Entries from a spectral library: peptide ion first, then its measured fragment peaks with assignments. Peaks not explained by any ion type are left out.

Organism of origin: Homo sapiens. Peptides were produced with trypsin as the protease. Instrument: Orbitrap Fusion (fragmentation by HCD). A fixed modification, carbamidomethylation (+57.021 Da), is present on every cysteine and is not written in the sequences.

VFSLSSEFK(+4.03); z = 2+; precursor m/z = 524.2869
120.081 63.87% [imm. F] | 133.127 6.18% [y1-H2O] | 134.111 3.46% [y1-NH3] | 173.128 8.78% [internal SL-CO]
201.123 6.29% [internal SL] | 219.149 68.55% [a2] | 235.108 4.52% [internal FS] | 247.143 15.94% [b2]
286.105 3.96% [internal SSE-H2O] | 288.154 4.33% [internal SLS] | 298.206 17.90% [y2] | 304.113 5.64% [internal SSE]
316.166 5.22% [b3-H2O] | 409.241 6.02% [y3-H2O] | 514.281 13.50% [y4] | 601.312 29.10% [y5]
714.394 16.26% [y6] | 783.422 8.50% [y7-H2O] | 801.429 100.00% [y7] | 930.482 4.93% [y8-H2O]
948.500 25.90% [y8]
Confidence: 99%

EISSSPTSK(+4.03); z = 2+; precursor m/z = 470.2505
215.139 80.32% [a2] | 436.272 57.91% [y4] | 523.299 42.97% [y5] | 610.335 57.23% [y6]
697.366 100.00% [y7]
Confidence: 99%

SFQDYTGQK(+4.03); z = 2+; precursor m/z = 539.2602
120.080 15.25% [imm. F] | 133.127 12.19% [y1-H2O] | 136.076 40.45% [imm. Y] | 151.138 6.25% [y1]
207.113 100.00% [a2] | 235.108 8.29% [b2] | 244.092 7.51% [internal QD] | 336.216 11.38% [y3]
413.206 12.41% [y7-H2O^2+] | 437.265 14.55% [y4] | 600.331 14.58% [y5] | 715.352 36.50% [y6]
825.394 11.76% [y7-H2O] | 826.391 35.86% [y7-NH3] | 843.415 37.82% [y7]
Confidence: 99%

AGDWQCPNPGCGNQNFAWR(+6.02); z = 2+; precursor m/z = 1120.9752
159.091 33.64% [imm. W] | 181.139 14.23% [y1] | 244.092 12.41% [b3] | 289.098 10.82% [internal QC]
315.143 17.04% [internal WQ] | 367.216 14.15% [y2] | 402.175 21.48% [a4] | 430.172 34.72% [b4]
438.255 18.36% [y3] | 558.231 19.62% [b5] | 585.323 16.60% [y4] | 656.803 28.56% [y11^2+]
699.365 16.81% [y5] | 718.268 19.74% [b6] | 912.338 13.65% [b8-NH3] | 929.354 13.54% [b8]
998.501 30.05% [y8] | 1158.505 19.57% [y9] | 1215.526 25.15% [y10] | 1295.579 14.25% [y11-NH3]
1312.599 100.00% [y11] | 1426.612 13.84% [y12] | 1523.686 61.62% [y13]
Confidence: 99%